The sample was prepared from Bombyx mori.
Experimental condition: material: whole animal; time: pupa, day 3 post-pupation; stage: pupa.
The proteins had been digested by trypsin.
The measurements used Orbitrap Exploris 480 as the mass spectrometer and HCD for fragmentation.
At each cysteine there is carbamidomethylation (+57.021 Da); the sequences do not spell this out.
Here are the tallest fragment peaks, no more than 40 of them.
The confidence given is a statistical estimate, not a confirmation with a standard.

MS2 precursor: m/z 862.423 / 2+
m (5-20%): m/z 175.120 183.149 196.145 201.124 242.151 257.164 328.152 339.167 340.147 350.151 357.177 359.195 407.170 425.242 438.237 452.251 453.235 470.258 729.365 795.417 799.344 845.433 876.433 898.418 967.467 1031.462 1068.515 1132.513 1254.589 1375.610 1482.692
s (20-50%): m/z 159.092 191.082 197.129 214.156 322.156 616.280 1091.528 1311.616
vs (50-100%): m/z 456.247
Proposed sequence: QIDLYSQFLCPPDK
Probability correct: 0.99
PTMs: only the fixed ones
Theoretical neutral mass: 1722.8287 Da
Share of listed intensity explained: 50%
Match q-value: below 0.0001
Neutral mass: 1722.831 Da
Stretches of unproven order: Q1-I2, S6-Q7, P12-K14
Fragment ions: 456.25 [y4]; 214.16 [a2]; 1091.53 [y9]; 616.28 [y5]; 1254.59 [y10]; 339.17 [b3-H2O]; 357.18 [b3]; 359.20 [y3]; 340.15 [b3-NH3]; 876.43 [y7]; 1482.69 [y12]; 453.24 [b4-NH3]; 242.15 [b2]; 438.24 [y4-H2O]; 729.37 [y6]; 452.25 [b4-H2O]; 470.26 [b4]